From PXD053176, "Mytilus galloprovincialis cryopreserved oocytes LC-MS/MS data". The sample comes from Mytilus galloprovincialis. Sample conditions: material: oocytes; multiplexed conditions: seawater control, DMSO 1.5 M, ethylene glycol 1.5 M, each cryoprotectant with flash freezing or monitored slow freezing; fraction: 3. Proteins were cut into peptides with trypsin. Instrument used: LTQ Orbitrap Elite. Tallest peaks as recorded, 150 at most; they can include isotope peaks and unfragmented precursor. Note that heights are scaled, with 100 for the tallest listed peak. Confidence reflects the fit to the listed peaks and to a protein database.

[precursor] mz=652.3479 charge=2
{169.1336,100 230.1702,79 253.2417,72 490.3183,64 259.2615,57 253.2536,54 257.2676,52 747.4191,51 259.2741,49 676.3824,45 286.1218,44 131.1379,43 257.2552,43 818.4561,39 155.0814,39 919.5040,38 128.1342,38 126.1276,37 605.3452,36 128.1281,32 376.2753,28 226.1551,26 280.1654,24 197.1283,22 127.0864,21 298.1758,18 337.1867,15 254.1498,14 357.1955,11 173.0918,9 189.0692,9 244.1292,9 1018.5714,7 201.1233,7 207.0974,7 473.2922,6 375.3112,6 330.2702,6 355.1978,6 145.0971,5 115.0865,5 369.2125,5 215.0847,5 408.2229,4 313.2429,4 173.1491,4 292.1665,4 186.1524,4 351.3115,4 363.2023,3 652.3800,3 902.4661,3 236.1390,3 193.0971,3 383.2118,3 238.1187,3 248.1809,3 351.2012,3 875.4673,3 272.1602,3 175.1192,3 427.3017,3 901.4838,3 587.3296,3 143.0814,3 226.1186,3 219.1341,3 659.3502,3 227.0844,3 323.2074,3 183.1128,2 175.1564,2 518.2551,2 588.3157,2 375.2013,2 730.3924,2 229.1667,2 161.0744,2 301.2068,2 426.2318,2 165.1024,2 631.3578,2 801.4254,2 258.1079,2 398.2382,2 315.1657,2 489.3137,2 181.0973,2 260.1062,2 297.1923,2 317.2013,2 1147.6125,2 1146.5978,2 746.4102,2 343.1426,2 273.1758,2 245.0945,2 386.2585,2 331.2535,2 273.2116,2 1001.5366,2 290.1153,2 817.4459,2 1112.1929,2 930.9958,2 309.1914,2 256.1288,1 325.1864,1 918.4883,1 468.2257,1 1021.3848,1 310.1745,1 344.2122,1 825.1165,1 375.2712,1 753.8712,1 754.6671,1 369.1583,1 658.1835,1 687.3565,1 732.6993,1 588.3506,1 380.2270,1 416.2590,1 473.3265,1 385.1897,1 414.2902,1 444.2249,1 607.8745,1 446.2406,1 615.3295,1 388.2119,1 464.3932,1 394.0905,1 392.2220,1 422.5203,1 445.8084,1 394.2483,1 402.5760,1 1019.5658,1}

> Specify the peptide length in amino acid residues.
The peptide is 11 residues long.

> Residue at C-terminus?
Lysine (K).

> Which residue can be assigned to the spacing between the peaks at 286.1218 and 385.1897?
Spacing 99.0679 -> valine (V), residue mass 99.0684.

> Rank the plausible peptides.
- MGPVTAAADNK[+229.1629], 0.99

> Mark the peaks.
reporter ion: 126.1276
reporter ion: 128.1281
reporter ion: 128.1342
reporter ion: 131.1379
a2+: 161.0744
b2+: 189.0692
int(TAA-H2O): 226.1186
cleaved tag: 230.1702
int(TAA): 244.1292
int(GPV): 254.1498
int(AAD): 258.1079
int(VTA): 272.1602
int(PVT-H2O): 280.1654
b3+: 286.1218
int(PVT): 298.1758
int(TAAA): 315.1657
int(GPVT): 355.1978
a4+: 357.1955
int(PVTA): 369.2125
y1+: 376.2753
b4+: 385.1897
b5-H2O+: 468.2257
y2-NH3+: 473.2922
y2+: 490.3183
y3-H2O+: 587.3296
y3-NH3+: 588.3157
y3+: 605.3452
y4-NH3+: 659.3502
y4+: 676.3824
y5-NH3+: 730.3924
y5+: 747.4191
y6-NH3+: 801.4254
y6+: 818.4561
y7+: 919.5040
y8-NH3+: 1001.5366
y8+: 1018.5714
y8+ iso1: 1019.5658

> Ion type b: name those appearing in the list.
b2, b3 and b4.

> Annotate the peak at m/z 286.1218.
The ion b3+ gives the peak at m/z 286.1218; it corresponds to the first 3 residues (MGP), charge 1+.

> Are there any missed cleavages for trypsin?
No.

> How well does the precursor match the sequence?
Theory gives m/z 652.3475; the error is then +0.6 ppm.